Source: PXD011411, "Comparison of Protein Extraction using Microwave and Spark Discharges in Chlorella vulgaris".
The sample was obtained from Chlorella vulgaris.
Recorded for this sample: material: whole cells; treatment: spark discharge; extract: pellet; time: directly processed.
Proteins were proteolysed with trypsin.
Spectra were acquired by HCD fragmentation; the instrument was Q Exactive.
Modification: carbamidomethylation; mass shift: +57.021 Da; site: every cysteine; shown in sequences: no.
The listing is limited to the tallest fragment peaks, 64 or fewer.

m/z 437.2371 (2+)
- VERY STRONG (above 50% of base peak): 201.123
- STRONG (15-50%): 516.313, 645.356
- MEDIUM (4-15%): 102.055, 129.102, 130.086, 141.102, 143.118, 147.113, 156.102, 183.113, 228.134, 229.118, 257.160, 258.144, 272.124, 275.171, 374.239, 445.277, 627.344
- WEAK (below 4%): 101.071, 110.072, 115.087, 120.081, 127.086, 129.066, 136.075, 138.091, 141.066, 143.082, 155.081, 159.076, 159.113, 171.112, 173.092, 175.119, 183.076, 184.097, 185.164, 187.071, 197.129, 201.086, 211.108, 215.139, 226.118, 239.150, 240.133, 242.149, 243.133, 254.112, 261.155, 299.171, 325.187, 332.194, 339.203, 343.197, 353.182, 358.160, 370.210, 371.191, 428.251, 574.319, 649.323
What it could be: {"DLEAAVQK": "secure, 99%"}
PTMs: none | Chemical formula: C37H64N10O14 | Calculated monoisotopic mass: 872.4603 Da | Precursor mass error: -0.8 ppm | Matched intensity: 81% | Bond coverage: 6 of 7 | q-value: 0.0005 | Protein: Ribosome-recycling factor, chloroplastic (D9Q98_005499, A0A9D4TM65) | Observed mass: 872.460 Da | Residues whose order the peaks leave open: D1-L2
Explained peaks: 147.113 y1 | 275.171 y2 | 374.239 y3 | 445.277 y4 | 516.313 y5 | 645.356 y6 | 229.118 b2 | 358.160 b3 | 129.102 y1-H2O | 130.086 y1-NH3 | 257.160 y2-H2O | 258.144 y2-NH3 | 428.251 y4-NH3 | 627.344 y6-H2O | 211.108 b2-H2O | 201.123 a2 | 115.087 AA-CO internal | 143.082 AA internal | 143.118 AV-CO internal | 171.112 AV internal | 173.092 EA-CO internal | 183.076 EA-H2O internal | 201.086 EA internal | 215.139 LE-CO internal | 228.134 VQ internal | 242.149 AAV internal | 243.133 LE internal | 254.112 EAA-H2O internal | 272.124 EAA internal | 299.171 AVQ internal | 370.210 AAVQ internal | 371.191 EAAV internal | 101.071 imm(Q) | 102.055 imm(E)